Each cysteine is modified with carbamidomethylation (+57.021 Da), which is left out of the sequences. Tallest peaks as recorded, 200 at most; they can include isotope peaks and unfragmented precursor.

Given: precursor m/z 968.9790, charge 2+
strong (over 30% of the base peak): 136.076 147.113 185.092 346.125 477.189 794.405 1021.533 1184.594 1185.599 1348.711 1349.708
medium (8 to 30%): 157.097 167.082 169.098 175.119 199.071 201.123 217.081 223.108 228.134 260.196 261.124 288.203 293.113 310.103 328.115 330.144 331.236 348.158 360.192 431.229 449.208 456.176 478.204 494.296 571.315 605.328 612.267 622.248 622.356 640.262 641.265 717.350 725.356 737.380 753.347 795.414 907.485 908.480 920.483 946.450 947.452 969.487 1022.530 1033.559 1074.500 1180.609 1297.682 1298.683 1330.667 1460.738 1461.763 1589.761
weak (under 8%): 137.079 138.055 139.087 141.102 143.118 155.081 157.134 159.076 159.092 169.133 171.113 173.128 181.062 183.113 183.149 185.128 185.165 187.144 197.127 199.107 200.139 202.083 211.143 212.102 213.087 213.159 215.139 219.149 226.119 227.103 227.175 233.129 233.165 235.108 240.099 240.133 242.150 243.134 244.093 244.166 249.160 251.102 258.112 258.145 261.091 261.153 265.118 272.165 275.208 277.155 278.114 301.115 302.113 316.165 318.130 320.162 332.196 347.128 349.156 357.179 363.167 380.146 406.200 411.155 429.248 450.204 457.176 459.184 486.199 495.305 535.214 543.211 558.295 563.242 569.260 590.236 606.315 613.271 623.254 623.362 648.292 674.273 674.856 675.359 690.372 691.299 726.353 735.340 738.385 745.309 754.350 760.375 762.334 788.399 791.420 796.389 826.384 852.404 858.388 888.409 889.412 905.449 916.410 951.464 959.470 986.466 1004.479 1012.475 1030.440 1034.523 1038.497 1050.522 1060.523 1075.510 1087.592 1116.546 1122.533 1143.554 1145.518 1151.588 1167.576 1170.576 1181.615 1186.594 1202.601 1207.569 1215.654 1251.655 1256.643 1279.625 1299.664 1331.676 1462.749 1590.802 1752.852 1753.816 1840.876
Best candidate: PSYEYLYNLGDQYALK, 90%
Mods: none
Monoisotopic mass: 1935.9254 Da
Mass error: +9.3 ppm
Cleavages seen: 14 of 15
Protein match: Dolichyl-diphosphooligosaccharide--protein glycosyltransferase subunit 1 (RPN1, P04843)
Stretches of unproven order: P1-S2
Labelled peaks: Y immonium (136.076), Y immonium M+1 (137.079), LG-CO internal (143.118), y_1 (147.113), a_2 (157.097), AL-CO internal (157.134), b_2-H2O (167.082), LG internal (171.113), b_2 (185.092), AL internal (185.128), NL-CO internal (200.139), SY-CO internal (223.108), NL internal (228.134), YA internal (235.108), DQ internal (244.093), YL-CO internal (249.160), SY internal (251.102), y_2 (260.196), YE-CO internal (265.118), YL internal (277.155), YN internal (278.114), YE internal (293.113), GDQ internal (301.115), a_3 (320.162), b_3-H2O (330.144), y_3 (331.236), b_3 (348.158), QYA internal (363.167), SYE internal (380.146), EYL internal (406.200), YEY internal (456.176), YEY internal M+1 (457.176), b_4-H2O (459.184), y_4 (494.296), SYEY internal (543.211), YEYL internal (569.260), y_5-NH3 (605.328), a_5 (612.267), a_5 M+1 (613.271), b_5-H2O (622.248), y_5 (622.356), b_5-H2O M+1 (623.254), y_5 M+1 (623.362), b_5 (640.262), b_5 M+1 (641.265), b_6-H2O (735.340), y_6 (737.380), y_6 M+1 (738.385), b_6 (753.347), b_6 M+1 (754.350), y_7 (794.405), y_7 M+1 (795.414), a_7 (888.409), a_7 M+1 (889.412), y_8 (907.485), b_7 (916.410), y_9 (1021.533), y_9 M+1 (1022.530), b_8 (1030.440), b_9 (1143.554), y_10-NH3 (1167.576), y_10 (1184.594), y_10 M+1 (1185.599), y_10 M+2 (1186.594), y_11 (1297.682), y_11 M+1 (1298.683), y_12 (1460.738), y_13 (1589.761), y_14 (1752.852)

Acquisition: The sample under study is from Homo sapiens. Sample details: material: cell line; strain: COV318. Dissociation method: HCD.